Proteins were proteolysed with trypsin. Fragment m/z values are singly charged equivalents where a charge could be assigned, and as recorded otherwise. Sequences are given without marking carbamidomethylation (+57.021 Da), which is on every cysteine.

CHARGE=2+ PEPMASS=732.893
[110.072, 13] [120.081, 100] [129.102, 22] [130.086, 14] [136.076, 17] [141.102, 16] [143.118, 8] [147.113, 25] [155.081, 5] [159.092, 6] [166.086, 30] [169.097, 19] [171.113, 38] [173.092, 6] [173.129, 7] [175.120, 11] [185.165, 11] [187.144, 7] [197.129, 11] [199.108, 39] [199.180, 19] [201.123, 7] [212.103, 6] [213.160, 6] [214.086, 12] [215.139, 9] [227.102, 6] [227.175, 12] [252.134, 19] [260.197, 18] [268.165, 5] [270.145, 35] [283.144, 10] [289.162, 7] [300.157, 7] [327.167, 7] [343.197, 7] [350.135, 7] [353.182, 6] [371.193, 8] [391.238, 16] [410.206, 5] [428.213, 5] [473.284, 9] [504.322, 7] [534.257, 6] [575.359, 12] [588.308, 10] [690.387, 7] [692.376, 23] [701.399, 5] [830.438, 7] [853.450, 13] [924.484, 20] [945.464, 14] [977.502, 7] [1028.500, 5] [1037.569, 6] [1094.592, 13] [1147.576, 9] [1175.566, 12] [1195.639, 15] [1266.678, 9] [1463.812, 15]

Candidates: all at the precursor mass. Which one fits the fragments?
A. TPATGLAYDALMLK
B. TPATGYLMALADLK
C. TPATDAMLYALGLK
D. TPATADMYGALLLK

A, that is, TPATGLAYDALMLK.

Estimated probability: 0.99
Ion assignments:
y1: 147.113
y2: 260.197
y3: 391.238
y4: 504.322
y5: 575.359
y6: 690.387
y7: 853.450
y8: 924.484
y9: 1037.569
y10: 1094.592
y11: 1195.639
y12: 1266.678
b2: 199.108
b3: 270.145
b4: 371.193
b5: 428.213
y1-18: 129.102
y1-17: 130.086
b3-18: 252.134
b4-18: 353.182
b5-18: 410.206
a2: 171.113
a4: 343.197
internal DAL: 300.157
internal PATG: 327.167
internal AYD: 350.135
immonium Y: 136.076